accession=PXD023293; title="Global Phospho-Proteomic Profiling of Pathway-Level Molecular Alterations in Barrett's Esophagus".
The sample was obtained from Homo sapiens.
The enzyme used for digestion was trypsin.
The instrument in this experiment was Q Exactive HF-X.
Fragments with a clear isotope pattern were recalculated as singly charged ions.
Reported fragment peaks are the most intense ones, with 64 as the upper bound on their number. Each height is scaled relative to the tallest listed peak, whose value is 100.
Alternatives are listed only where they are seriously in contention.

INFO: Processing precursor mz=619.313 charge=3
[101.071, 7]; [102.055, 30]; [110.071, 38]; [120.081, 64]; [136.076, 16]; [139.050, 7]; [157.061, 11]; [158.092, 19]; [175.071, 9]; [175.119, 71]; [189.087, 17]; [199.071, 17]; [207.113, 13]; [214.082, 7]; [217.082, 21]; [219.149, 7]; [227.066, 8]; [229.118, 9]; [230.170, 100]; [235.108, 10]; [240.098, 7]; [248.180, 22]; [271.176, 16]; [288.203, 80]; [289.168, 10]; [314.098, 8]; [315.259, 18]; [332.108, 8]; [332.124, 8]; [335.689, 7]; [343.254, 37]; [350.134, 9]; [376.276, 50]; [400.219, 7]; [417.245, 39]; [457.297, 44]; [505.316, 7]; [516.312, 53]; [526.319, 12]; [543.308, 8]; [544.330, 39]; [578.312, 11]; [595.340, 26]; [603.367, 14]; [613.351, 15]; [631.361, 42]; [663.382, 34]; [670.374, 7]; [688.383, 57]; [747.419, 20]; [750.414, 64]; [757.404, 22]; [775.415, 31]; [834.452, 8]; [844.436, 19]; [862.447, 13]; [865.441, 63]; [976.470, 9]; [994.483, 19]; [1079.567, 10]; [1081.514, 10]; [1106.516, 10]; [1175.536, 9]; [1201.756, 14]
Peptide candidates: {"(tmt)-LNSSGSSEDSFVEIR": "99%"}
PTMs: a TMT 6/10/11-plex tag on the N-terminus; Calculated mass: 1854.9162 Da; Matched intensity: 82%; Cleavages seen: 14 of 14; Source protein: Optineurin (OPTN, Q96CV9); Position in protein: 168-182; Measured neutral mass: 1854.917 Da; Order not fixed by the main ion series: none
Peak labels: immonium E 102.055, immonium F 120.081, int. SS-H2O 157.061, y1-NH3+ 158.092, int. SS 175.071, y1+ 175.119, int. SE-CO 189.087, int. SE-H2O 199.071, int. SF-CO 207.113, int. SE 217.082, int. VE 229.118, tag ion 230.170, int. SF 235.108, y2-NH3+ 271.176, y2+ 288.203, int. SED-H2O 314.098, a1+ 315.259, int. SED 332.108, int. DSF-H2O 332.124, b1+ 343.254, int. DSF 350.134, y3-NH3+ 400.219, y3+ 417.245, b2+ 457.297, y4+ 516.312, b3-H2O+ 526.319, b3+ 544.330, a4+ 603.367, b4-H2O+ 613.351, b4+ 631.361, y5+ 663.382, b5-H2O+ 670.374, b5+ 688.383, a6+ 747.419, y6+ 750.414, b6-H2O+ 757.404, b6+ 775.415, a7+ 834.452, b7-H2O+ 844.436, b7+ 862.447, y7+ 865.441, y8-H2O+ 976.470, y8+ 994.483, y9+ 1081.514, b9+ 1106.516, b10-H2O+ 1175.536